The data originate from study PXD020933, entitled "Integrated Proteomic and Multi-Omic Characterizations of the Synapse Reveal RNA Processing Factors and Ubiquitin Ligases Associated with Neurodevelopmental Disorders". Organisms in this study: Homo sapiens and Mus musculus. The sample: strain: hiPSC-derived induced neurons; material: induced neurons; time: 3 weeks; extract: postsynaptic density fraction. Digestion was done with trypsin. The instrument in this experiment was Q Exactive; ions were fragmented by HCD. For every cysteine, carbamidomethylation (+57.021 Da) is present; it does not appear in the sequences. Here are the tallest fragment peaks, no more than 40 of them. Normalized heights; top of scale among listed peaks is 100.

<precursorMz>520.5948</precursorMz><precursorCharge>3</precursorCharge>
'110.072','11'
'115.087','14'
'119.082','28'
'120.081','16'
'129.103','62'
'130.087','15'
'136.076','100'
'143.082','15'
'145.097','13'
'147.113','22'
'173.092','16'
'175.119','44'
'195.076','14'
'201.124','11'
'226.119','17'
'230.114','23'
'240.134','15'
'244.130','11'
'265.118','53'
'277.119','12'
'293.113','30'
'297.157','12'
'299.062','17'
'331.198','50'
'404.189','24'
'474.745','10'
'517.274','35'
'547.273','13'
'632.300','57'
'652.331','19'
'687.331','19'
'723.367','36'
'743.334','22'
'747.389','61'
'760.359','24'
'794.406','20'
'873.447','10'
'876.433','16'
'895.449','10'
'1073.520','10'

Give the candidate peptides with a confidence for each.
* TQEKAQ(+0.98)LQDLNDR (confidence 98%)

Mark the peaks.
175.12 -> y1; 230.11 -> b2; 244.13 -> b4²⁺; 404.19 -> y3; 517.27 -> y4; 632.30 -> y5; 687.33 -> b6; 743.33 -> y6-NH3; 760.36 -> y6; 873.45 -> y7; 1073.52 -> y9

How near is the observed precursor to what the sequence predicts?
Against the calculated m/z of 520.5935, the error is +2.5 ppm.

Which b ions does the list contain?
b2, b4 and b6.

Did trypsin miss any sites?
The chain stayed uncut after K4, which makes 1.